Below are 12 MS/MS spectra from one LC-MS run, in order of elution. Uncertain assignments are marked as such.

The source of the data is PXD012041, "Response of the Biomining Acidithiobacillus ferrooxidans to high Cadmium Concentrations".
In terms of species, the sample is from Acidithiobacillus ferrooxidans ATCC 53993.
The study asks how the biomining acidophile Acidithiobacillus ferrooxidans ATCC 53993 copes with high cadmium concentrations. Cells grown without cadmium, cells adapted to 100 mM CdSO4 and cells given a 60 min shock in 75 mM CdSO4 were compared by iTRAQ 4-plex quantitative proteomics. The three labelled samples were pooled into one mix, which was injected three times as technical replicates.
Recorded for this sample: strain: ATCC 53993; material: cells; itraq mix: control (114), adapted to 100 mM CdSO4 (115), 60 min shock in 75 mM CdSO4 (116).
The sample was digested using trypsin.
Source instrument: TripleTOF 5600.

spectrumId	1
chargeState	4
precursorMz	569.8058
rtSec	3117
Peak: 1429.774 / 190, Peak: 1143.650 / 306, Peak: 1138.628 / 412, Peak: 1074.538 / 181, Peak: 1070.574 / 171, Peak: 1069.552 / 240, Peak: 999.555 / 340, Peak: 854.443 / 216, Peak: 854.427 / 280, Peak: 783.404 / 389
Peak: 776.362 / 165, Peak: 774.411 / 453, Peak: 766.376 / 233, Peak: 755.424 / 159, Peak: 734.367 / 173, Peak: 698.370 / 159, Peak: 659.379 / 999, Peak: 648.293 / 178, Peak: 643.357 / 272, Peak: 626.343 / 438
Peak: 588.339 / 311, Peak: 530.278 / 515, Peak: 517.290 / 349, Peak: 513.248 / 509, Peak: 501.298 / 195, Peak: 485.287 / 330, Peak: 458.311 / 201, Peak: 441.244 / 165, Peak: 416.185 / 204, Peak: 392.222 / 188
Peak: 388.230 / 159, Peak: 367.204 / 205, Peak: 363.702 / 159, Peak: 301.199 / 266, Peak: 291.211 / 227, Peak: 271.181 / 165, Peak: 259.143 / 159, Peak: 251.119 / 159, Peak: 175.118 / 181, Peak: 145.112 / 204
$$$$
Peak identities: 175.118 [y1] | 271.181 [y2-NH3] | 388.230 [internal K(+144.10)D] | 513.248 [b3-NH3] | 530.278 [b3] | 588.339 [y6] | 626.343 [b4-NH3] | 643.357 [b4] | 659.379 [y7] | 774.411 [y8] | 1143.650 [y10] | 1429.774 [y13]
Sequence: (+144.10)-NRDLM(+15.99)GATNPK(+144.10)DAAAGTIR (90%)
Mods: an iTRAQ 4-plex tag on the N-terminus, oxidation on M5 and an iTRAQ 4-plex tag on K11
Monoisotopic mass: 2275.1946 Da
Bond coverage: 8 of 18

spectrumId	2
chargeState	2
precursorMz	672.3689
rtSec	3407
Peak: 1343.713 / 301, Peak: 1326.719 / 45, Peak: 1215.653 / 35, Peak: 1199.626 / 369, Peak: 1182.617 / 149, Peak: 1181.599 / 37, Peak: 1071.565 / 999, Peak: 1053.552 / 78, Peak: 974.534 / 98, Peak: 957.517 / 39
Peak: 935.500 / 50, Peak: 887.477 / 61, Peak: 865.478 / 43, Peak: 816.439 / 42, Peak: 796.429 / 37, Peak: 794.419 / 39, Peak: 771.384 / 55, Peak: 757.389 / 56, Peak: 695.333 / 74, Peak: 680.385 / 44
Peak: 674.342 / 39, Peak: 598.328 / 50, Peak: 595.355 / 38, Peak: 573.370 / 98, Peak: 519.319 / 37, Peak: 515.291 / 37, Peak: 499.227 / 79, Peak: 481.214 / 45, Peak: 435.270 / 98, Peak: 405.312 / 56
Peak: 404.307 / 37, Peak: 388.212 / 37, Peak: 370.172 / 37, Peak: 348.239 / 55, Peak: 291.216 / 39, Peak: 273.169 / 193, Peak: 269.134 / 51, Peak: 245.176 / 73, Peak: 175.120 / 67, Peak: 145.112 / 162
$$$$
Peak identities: 175.120 [y1] | 245.176 [a1] | 273.169 [b1] | 370.172 [internal PSAN] | 573.370 [y5] | 771.384 [b6] | 887.477 [y8] | 957.517 [y9-NH3] | 974.534 [y9] | 1053.552 [y10-H2O] | 1071.565 [y10]
Sequence: (+144.10)-QPSANELTIAR (98%)
Mods: an iTRAQ 4-plex tag on the N-terminus
Monoisotopic mass: 1342.7327 Da
Bond coverage: 5 of 10

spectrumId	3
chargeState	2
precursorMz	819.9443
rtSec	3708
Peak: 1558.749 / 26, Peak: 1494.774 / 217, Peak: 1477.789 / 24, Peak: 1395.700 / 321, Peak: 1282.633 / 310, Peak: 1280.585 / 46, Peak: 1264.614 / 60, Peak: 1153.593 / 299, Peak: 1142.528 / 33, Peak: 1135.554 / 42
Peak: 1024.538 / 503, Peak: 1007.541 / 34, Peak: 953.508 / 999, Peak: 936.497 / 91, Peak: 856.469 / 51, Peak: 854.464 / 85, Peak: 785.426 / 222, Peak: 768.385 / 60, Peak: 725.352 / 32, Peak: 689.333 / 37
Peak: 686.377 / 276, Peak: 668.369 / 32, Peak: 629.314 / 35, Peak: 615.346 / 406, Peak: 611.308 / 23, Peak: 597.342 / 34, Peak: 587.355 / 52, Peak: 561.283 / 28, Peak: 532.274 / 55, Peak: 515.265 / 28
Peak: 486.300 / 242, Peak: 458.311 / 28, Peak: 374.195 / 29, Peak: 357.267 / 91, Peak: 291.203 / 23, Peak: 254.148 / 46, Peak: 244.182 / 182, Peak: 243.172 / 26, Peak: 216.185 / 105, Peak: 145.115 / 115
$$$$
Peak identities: 216.185 [a1] | 244.182 [b1] | 254.148 [internal PGV] | 357.267 [b2] | 458.311 [a3] | 486.300 [b3] | 515.265 [y5-NH3] | 532.274 [y5] | 597.342 [b4-H2O] | 615.346 [b4] | 668.369 [b5-H2O] | 686.377 [b5] | 768.385 [y8-NH3] | 785.426 [y8] | 854.464 [b7] | 856.469 [y9] | 936.497 [y10-NH3] | 953.508 [y10] | 1007.541 [y11-NH3] | 1024.538 [y11] | 1153.593 [y12] | 1264.614 [y13-H2O] | 1282.633 [y13] | 1395.700 [y14]
Sequence: (+144.10)-VIEEAPAPGVSAAQR (99%)
Mods: an iTRAQ 4-plex tag on the N-terminus
Monoisotopic mass: 1637.8859 Da
Bond coverage: 8 of 14

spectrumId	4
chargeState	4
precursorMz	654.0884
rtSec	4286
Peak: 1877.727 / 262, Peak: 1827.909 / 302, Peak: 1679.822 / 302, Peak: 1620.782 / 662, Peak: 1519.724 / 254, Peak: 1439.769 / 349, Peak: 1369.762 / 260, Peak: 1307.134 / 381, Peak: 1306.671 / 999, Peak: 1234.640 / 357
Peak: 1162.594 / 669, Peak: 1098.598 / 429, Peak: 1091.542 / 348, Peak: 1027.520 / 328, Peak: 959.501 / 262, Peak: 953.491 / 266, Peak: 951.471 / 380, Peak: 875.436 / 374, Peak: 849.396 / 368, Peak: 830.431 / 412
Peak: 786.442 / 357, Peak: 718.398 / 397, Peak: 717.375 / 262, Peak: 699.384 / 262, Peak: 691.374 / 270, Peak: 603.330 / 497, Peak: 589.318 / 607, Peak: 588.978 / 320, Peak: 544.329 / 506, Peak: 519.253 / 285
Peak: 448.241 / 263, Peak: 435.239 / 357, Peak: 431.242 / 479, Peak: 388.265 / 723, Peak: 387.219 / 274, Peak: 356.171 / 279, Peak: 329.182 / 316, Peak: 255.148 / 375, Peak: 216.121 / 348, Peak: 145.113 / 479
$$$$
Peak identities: 255.148 [y2-NH3] | 431.242 [b3] | 435.239 [y3] | 544.329 [b4] | 603.330 [y5] | 691.374 [y12-H2O²⁺] | 699.384 [y6-NH3] | 786.442 [b7] | 959.501 [y8] | 1098.598 [y9-NH3] | 1162.594 [b21-H2O²⁺] | 1439.769 [y13-NH3]
Sequence: (+144.10)-NTAIGGQLEEGGARRENLPAYPR (90%)
Mods: an iTRAQ 4-plex tag on the N-terminus
Monoisotopic mass: 2612.3541 Da
Bond coverage: 6 of 22

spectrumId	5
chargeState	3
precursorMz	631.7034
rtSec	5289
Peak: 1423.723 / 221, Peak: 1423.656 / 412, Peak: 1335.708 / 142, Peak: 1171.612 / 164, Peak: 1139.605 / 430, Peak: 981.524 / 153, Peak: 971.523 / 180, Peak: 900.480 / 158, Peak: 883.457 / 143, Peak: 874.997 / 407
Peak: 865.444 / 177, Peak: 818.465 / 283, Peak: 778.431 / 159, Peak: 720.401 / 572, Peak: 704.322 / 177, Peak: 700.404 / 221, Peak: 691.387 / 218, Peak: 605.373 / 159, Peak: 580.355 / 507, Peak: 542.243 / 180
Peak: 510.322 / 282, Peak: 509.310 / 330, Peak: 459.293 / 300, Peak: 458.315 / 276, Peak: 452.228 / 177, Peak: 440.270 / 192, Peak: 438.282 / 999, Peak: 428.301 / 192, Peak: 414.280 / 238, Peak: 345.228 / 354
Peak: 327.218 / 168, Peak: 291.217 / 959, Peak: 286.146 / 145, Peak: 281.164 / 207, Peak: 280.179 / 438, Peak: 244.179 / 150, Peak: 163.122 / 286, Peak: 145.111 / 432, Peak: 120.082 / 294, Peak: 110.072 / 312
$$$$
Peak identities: 286.146 [y2-NH3] | 428.301 [b3] | 700.404 [y6] | 818.465 [y16²⁺] | 883.457 [y8-NH3] | 900.480 [y8] | 971.523 [y9] | 1139.605 [y11] | 1335.708 [y13-NH3]
Sequence: (+144.10)-LGLIGRPAAAEQIGVQR (90%)
Mods: an iTRAQ 4-plex tag on the N-terminus
Monoisotopic mass: 1892.1078 Da
Bond coverage: 6 of 16

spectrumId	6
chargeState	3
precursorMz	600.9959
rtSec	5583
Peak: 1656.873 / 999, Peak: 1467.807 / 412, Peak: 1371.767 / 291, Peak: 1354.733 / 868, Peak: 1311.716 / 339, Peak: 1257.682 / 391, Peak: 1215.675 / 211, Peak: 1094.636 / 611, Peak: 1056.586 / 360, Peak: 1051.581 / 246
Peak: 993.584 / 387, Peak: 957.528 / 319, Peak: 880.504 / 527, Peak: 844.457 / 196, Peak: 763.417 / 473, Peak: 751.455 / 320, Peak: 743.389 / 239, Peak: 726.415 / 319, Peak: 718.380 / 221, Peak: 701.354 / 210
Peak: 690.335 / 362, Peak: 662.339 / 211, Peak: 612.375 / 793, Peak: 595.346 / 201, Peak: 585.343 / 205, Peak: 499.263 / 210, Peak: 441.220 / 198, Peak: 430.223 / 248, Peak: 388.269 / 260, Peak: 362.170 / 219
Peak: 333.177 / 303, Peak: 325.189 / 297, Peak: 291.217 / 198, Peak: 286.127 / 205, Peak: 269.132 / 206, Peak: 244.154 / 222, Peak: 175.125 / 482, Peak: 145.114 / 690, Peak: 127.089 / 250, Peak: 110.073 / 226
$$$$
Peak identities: 333.177 [b2] | 362.170 [internal PYT] | 430.223 [b3] | 595.346 [y5-NH3] | 612.375 [y5] | 662.339 [a5] | 690.335 [b5] | 726.415 [y12-NH3²⁺] | 751.455 [y6-NH3] | 763.417 [y13²⁺] | 880.504 [y7-NH3] | 993.584 [y8-NH3] | 1094.636 [y9-NH3] | 1257.682 [y10-NH3] | 1354.733 [y11-NH3] | 1371.767 [y11]
Sequence: (+144.10)-MGPPYTIERPNILR (90%)
Mods: an iTRAQ 4-plex tag on the N-terminus
Monoisotopic mass: 1799.9838 Da
Bond coverage: 5 of 13

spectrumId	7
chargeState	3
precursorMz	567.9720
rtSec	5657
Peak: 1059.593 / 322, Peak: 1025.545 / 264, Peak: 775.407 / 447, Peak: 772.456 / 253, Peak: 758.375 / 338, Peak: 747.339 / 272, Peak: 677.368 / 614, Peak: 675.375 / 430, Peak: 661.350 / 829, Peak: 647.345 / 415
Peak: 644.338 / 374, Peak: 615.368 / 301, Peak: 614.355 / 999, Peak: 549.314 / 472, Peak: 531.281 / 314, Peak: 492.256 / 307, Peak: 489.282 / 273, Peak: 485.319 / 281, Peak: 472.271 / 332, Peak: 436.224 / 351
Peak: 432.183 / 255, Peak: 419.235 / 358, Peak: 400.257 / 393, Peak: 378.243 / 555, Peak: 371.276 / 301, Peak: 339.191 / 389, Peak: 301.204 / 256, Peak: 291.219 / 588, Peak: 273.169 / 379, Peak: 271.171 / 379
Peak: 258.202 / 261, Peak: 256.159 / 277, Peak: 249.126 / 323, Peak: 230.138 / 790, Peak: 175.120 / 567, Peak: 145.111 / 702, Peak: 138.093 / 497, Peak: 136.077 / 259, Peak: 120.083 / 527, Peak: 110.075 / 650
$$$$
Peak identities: 120.083 [imm. F] | 136.077 [imm. Y] | 145.111 [whole tag] | 175.120 [y1] | 273.169 [b1] | 436.224 [b2] | 549.314 [b3] | 644.338 [y5-NH3] | 677.368 [b4] | 758.375 [y6-NH3] | 775.407 [y6] | 1025.545 [y8]
Sequence: (+144.10)-QYLQHLNPEFLR (99%)
Mods: an iTRAQ 4-plex tag on the N-terminus
Monoisotopic mass: 1700.9120 Da
Bond coverage: 6 of 11

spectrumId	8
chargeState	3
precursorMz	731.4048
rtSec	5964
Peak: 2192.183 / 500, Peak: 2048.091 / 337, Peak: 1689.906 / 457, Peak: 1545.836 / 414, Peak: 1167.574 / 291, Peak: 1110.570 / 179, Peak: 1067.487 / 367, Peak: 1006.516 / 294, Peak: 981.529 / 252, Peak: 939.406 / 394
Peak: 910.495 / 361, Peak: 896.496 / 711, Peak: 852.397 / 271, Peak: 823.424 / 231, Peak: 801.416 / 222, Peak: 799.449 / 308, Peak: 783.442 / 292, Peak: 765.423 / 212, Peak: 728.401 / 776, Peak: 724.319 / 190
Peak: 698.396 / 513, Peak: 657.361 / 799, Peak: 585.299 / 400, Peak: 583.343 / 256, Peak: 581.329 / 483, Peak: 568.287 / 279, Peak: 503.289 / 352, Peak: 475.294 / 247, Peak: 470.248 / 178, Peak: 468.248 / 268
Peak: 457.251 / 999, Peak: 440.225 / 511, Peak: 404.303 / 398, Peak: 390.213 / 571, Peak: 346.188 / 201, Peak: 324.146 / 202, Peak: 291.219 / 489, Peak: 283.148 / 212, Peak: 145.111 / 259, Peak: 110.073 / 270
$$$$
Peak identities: 145.111 [whole tag] | 291.219 [y1] | 390.213 [b3] | 404.303 [y2] | 475.294 [y7²⁺] | 503.289 [b4] | 585.299 [b10-NH3²⁺] | 1689.906 [y14]
Sequence: (+144.10)-STGIPETERAGVGEFILK(+144.10) (90%)
Mods: an iTRAQ 4-plex tag on the N-terminus and an iTRAQ 4-plex tag on K18
Monoisotopic mass: 2191.2092 Da
Bond coverage: 5 of 17

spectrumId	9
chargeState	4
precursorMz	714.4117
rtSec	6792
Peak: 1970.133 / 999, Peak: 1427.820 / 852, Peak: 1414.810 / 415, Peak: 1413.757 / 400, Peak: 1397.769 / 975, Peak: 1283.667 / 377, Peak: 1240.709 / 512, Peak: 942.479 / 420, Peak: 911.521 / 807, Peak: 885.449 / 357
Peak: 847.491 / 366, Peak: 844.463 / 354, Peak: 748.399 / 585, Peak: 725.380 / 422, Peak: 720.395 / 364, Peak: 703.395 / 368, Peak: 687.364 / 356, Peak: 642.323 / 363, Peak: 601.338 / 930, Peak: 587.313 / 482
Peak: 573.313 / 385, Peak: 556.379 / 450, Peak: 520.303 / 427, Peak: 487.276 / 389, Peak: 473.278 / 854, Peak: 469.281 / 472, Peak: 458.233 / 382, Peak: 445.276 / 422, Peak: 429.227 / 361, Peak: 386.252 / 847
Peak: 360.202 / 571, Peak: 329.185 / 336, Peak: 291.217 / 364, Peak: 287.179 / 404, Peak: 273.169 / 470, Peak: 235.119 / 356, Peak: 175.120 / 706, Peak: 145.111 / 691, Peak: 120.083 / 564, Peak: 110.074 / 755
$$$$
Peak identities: 120.083 [imm. F] | 175.120 [y1] | 273.169 [b1] | 360.202 [b2] | 445.276 [a3] | 473.278 [b3] | 601.338 [b4] | 748.399 [b5] | 885.449 [b6] | 911.521 [y8] | 942.479 [b7] | 1397.769 [y12-NH3] | 1414.810 [y12] | 1427.820 [precursor²⁺]
Sequence: (+144.10)-QSIQFHGLLK(+144.10)PHLRPVLQALDR (90%)
Mods: an iTRAQ 4-plex tag on the N-terminus and an iTRAQ 4-plex tag on K10
Monoisotopic mass: 2853.6697 Da
Bond coverage: 10 of 21

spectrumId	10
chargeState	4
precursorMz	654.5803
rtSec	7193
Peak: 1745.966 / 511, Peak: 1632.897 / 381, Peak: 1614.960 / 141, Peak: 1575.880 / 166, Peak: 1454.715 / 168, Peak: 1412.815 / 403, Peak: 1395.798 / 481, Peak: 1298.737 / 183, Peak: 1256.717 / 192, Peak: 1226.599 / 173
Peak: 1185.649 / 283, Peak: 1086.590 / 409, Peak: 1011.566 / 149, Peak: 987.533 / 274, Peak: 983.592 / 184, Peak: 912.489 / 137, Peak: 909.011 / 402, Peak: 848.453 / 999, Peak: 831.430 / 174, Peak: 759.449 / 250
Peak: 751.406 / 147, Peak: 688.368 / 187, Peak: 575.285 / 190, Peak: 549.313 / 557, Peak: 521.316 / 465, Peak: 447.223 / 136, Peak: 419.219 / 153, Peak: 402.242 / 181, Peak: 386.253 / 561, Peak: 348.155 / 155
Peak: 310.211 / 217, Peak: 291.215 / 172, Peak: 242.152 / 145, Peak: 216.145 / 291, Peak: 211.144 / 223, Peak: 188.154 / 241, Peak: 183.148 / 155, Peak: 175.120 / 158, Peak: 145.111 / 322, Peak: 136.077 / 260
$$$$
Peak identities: 136.077 [imm. Y] | 175.120 [y1] | 575.285 [y5] | 688.368 [y6] | 1226.599 [b10] | 1454.715 [b12]
Sequence: (+144.10)-VAPARDYGHDLDAMASLLNANTR (60%)

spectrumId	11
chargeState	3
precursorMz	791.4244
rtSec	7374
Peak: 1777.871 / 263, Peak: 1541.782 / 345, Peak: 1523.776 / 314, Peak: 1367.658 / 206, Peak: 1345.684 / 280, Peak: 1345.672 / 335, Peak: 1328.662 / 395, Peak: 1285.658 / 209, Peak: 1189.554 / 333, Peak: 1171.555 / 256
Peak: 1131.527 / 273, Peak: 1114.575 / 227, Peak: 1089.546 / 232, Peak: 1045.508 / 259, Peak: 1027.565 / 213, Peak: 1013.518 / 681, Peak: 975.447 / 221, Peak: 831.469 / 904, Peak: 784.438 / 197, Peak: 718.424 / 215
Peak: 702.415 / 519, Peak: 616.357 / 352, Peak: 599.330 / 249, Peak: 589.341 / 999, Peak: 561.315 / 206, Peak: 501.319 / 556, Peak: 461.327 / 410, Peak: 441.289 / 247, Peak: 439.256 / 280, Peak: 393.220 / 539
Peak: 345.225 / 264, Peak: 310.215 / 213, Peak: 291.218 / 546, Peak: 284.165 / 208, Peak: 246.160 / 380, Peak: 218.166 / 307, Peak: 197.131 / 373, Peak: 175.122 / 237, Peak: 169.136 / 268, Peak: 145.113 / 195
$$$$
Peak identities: 175.122 [y1] | 218.166 [a1] | 246.160 [b1] | 393.220 [b2] | 439.256 [internal PVLE] | 501.319 [y4] | 589.341 [b4] | 599.330 [y5-NH3] | 616.357 [y5] | 702.415 [b5] | 831.469 [b6] | 1045.508 [y9-NH3] | 1131.527 [y10-H2O] | 1328.662 [y12-NH3] | 1345.684 [y12] | 1523.776 [y14-H2O] | 1541.782 [y14]
Sequence: (+144.10)-TFPVLEPVPVSPYADDGLRR (90%)
Mods: an iTRAQ 4-plex tag on the N-terminus
Monoisotopic mass: 2371.2658 Da
Bond coverage: 9 of 19

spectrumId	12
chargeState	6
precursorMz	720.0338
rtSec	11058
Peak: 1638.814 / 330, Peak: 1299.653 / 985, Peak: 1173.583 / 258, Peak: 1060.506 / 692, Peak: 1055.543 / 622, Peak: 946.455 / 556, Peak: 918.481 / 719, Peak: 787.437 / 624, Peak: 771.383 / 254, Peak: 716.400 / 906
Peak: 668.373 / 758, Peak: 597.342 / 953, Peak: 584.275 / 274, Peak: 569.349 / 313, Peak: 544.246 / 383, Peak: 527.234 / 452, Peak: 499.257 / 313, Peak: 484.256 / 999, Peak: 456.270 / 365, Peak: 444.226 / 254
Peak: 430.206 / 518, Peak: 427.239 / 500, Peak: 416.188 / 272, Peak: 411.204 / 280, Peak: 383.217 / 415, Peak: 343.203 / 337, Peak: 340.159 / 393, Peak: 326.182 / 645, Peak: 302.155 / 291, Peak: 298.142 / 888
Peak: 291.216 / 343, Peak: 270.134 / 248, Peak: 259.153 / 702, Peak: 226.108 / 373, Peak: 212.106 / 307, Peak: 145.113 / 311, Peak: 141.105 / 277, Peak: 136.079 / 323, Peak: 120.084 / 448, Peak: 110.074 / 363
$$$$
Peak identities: 110.074 [imm. H] | 259.153 [b1] | 326.182 [y3-NH3] | 340.159 [internal PNQ] | 343.203 [y3] | 427.239 [b3] | 430.206 [internal PGFQ] | 484.256 [b4] | 544.246 [internal PGFQN] | 569.349 [a5] | 584.275 [internal PNQPF] | 597.342 [b5] | 668.373 [b6] | 716.400 [y6] | 771.383 [y13²⁺] | 787.437 [y7] | 918.481 [y8] | 946.455 [b8] | 1055.543 [y9] | 1060.506 [b9] | 1173.583 [b10] | 1299.653 [y11] | 1638.814 [y14]
Sequence: (+144.10)-NPAGIAYDNLPLPAEIPGFQNVQLPNQPFHMAPYIPAR (90%)
Mods: an iTRAQ 4-plex tag on the N-terminus
Monoisotopic mass: 4314.2170 Da
Bond coverage: 16 of 37